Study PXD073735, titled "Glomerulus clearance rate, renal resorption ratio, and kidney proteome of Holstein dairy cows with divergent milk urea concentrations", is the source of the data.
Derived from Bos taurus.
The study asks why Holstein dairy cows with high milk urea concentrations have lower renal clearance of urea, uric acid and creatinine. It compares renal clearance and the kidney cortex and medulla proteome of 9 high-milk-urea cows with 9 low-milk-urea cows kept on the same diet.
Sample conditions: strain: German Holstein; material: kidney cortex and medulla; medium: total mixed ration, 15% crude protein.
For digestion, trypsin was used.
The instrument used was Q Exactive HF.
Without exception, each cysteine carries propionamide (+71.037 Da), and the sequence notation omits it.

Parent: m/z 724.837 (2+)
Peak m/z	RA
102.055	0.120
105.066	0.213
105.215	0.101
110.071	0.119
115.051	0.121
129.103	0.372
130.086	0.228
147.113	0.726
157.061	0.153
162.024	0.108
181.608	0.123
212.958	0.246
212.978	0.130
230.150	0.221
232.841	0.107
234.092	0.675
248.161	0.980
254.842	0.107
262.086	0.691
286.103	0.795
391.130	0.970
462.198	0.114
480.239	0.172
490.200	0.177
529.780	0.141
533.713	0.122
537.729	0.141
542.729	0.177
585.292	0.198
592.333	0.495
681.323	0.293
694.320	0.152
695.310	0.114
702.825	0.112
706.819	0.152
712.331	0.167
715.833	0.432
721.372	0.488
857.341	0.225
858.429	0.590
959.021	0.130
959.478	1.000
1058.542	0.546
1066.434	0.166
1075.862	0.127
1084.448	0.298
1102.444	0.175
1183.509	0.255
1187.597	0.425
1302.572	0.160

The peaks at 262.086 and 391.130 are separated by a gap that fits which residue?
The observed gap, 129.044, agrees with the residue mass of glutamate (E), 129.043.

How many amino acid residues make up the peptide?
13 residues.

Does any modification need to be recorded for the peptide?
No, there is none to report.

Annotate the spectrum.
m/z 147.113: y1
m/z 248.161: y2
m/z 592.333: y6
m/z 721.372: y7
m/z 858.429: y8
m/z 959.478: y9
m/z 480.239: y9^2
m/z 1058.542: y10
m/z 529.780: y10^2
m/z 1187.597: y11
m/z 681.323: y12^2
m/z 262.086: b2
m/z 391.130: b3
m/z 490.200: b4
m/z 857.341: b7
m/z 1102.444: b10
m/z 1302.572: b12
m/z 129.103: y1-18
m/z 130.086: y1-17
m/z 230.150: y2-18
m/z 585.292: y11-18^2
m/z 1084.448: b10-18
m/z 542.729: b10-18^2
m/z 1183.509: b11-18
m/z 234.092: a2
m/z 462.198: a4
m/z 715.833: precursor-18^2
m/z 102.055: E immonium
m/z 110.071: H immonium

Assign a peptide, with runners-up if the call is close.
#1 SCEVTHEGSTVTK - confident, 99%

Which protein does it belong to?
Ig-like domain-containing protein (A5PK72), residues 216 to 228; the same sequence is also encoded elsewhere (other genes: 11).

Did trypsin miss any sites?
None.